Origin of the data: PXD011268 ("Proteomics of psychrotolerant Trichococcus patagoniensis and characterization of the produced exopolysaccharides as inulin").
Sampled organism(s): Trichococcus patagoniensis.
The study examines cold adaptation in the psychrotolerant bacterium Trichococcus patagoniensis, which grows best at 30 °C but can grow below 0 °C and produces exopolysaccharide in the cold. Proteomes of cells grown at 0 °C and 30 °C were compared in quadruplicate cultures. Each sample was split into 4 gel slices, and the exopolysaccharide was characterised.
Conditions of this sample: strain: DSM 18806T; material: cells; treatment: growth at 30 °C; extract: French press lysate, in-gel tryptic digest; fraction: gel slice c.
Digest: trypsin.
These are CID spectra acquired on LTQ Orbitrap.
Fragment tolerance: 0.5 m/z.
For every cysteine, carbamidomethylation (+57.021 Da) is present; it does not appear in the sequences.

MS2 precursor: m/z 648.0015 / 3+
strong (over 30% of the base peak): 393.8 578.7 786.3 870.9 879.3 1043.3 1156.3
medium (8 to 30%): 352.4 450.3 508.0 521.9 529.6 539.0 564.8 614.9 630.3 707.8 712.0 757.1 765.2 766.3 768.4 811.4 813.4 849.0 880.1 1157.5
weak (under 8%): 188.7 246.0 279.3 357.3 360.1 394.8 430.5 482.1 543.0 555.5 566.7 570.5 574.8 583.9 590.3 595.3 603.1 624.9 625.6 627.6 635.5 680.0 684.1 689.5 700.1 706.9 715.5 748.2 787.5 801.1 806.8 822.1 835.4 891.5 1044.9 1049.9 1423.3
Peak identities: y2 +AR = 246.0, y7 = 786.3, y7^2 = 393.8, y8^2 +L = 450.3, y14^2 = 765.2, y15^2 +I = 822.1, y16^2 +D = 879.3, b10 = 1043.3, b10^2 = 521.9, b11 +L = 1156.3, b11^2 = 578.7, b13^2 +PC = 707.8, b14^2 +V = 757.1, b15^2 +L = 813.4, b16^2 +A = 849.0, y7-H2O = 768.4, b6-H2O = 539.0, b11 13C = 1157.5
Call: LADIGSDHAYLPCVLAAR
Reliability: 99%
Chemical formula: C85H136N24O26S
Explained intensity: 58%
Backbone bonds with an ion: 9 of 17
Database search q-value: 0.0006
Neutral mass: 1940.983 Da
Order not fixed by the main ion series: L1-A2, G5-Y10, P12-C13, A17-R18